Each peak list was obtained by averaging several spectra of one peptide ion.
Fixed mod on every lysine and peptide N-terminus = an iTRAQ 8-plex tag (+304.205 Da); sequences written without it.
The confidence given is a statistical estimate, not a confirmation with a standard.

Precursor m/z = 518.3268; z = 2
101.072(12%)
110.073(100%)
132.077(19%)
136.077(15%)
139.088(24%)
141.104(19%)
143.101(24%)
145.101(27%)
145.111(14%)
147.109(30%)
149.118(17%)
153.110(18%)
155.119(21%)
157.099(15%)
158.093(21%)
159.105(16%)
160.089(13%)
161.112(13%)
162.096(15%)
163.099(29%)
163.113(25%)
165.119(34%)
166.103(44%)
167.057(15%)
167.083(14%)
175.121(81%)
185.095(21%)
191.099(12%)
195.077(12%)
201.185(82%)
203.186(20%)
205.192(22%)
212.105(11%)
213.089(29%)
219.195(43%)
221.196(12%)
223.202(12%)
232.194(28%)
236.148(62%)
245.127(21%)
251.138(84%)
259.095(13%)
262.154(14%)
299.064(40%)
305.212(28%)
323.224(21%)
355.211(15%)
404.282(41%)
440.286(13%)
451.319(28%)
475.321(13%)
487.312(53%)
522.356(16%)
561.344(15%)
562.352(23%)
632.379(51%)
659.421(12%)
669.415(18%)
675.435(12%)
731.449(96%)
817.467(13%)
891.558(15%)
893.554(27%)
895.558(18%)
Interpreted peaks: 158.093 y1-NH3, 175.121 y1, 245.127 y2-NH3, 262.154 y2, 305.212 cleaved tag, 404.282 b1, 475.321 b2, 561.344 y5, 562.352 b3, 632.379 y6, 675.435 b4
Shortlist:
1. VASLVSR: 99%
PTMs: only the fixed ones
Molecular formula: C38[13C]7H82N13[15N]O13
Matched intensity: 18%
Protein: ECF RNA polymerase sigma-E factor (rpoE, P0AGB6)
Protein's organism: Escherichia coli
Residues whose order the peaks leave open: none

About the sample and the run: Derived from Escherichia coli. Fragmentation = HCD.